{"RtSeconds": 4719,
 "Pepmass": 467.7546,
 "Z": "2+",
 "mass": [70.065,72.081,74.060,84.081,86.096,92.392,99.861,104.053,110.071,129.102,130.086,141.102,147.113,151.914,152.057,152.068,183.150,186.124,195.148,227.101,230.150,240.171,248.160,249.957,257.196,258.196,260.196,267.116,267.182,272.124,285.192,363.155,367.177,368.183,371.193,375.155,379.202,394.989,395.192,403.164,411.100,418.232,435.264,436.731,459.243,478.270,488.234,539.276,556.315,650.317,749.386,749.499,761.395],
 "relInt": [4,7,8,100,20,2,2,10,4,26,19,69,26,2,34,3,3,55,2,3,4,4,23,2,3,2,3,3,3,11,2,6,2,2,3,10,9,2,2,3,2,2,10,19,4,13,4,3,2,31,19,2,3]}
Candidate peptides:
  [Carbamidomethyl]-KVGDVMTK (confidence 75%)
  K[Carbamidomethyl]VGDVMTK (confidence 10%)
Protein: Inosine-5'-monophosphate dehydrogenase (guaB, P56088)
Organism: Helicobacter pylori
Neutral mass: 933.495 Da
Fragment matches (best match): y1 at 147.113 | y2 at 248.160 | y3 at 379.202 | y4 at 478.270 | y6 at 650.317 | y7 at 749.386 | b1 at 186.124 | b2 at 285.192 | b5 at 556.315 | y1-H2O at 129.102 | y1-NH3 at 130.086 | y2-H2O at 230.150 | b2-H2O at 267.182 | a2 at 257.196 | precursor-NH3++ at 459.243 | VGD internal at 272.124 | VGDV internal at 371.193 | GDVM internal at 403.164 | imm V at 72.081 | imm T at 74.060 | imm K-NH3 at 84.081 | imm M at 104.053

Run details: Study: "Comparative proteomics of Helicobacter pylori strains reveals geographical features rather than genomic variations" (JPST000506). The sample: organism: Helicobacter pylori. The sample was digested using trypsin.